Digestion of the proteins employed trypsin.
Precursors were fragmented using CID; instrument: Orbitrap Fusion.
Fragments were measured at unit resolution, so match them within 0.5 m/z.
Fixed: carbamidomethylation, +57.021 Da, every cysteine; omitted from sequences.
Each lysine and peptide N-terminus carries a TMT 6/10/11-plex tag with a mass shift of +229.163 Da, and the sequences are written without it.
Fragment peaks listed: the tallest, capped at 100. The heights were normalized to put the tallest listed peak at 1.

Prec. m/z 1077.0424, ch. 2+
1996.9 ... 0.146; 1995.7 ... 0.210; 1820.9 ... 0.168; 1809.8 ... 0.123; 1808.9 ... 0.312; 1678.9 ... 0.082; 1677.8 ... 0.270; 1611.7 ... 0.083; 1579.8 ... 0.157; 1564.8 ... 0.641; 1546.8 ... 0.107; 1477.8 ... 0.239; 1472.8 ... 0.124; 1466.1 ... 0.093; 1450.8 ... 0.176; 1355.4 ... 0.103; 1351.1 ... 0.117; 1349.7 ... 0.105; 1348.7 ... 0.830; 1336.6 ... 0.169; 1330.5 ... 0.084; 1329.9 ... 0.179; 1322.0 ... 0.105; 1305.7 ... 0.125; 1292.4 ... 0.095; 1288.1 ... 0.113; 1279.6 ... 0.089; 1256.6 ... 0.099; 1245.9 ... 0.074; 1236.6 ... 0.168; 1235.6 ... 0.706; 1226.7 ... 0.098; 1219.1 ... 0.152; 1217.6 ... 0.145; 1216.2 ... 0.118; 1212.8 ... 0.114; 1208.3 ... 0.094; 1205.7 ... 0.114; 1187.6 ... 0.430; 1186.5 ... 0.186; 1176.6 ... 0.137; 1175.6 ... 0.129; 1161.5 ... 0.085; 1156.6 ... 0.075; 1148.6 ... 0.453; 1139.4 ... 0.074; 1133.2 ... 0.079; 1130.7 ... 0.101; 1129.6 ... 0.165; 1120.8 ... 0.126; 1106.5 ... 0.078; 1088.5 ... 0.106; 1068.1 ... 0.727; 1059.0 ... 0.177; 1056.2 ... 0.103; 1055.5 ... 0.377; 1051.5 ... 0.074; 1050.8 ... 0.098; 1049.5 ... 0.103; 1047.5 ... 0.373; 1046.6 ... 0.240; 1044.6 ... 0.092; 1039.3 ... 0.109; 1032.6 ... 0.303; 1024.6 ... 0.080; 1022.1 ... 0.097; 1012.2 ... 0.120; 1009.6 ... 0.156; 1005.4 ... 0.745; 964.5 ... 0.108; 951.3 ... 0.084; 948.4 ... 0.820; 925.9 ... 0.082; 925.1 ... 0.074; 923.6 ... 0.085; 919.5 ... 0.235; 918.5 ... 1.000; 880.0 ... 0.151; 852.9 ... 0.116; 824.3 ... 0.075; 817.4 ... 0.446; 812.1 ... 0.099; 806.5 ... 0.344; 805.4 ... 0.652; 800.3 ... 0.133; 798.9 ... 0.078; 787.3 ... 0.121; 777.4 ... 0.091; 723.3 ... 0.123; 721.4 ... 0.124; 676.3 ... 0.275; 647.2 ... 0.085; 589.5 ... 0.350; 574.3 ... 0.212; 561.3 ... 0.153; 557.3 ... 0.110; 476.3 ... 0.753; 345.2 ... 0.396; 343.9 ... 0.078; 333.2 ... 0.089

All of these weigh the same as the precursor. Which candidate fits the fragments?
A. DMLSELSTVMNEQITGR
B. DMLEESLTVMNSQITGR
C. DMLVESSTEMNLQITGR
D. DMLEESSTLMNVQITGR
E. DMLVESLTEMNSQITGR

Choice A (DMLSELSTVMNEQITGR).

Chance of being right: 99%
Matched peaks: y3 333.2, b1 345.2, b2 476.3, y5-NH3 557.3, a3 561.3, y5 574.3, b3 589.5, b4 676.3, a5 777.4, b5 805.4, b5 13C 806.5, y7 817.4, b6 918.5, b6 13C 919.5, y8 948.4, b7 1005.4, y9 1047.5, precursor-H2O^2+ 1068.1, b8-H2O 1088.5, b8 1106.5, y10 1148.6, b9-H2O 1187.6, b9 1205.7, y11-H2O 1217.6, y11 1235.6, y11 13C 1236.6, b10 1336.6, y12 1348.7, y12 13C 1349.7, b11 1450.8, y13 1477.8, y14-H2O 1546.8, y14 1564.8, b12 1579.8, y15 1677.8, y15 13C 1678.9, y16 1808.9, y16 13C 1809.8, b14 1820.9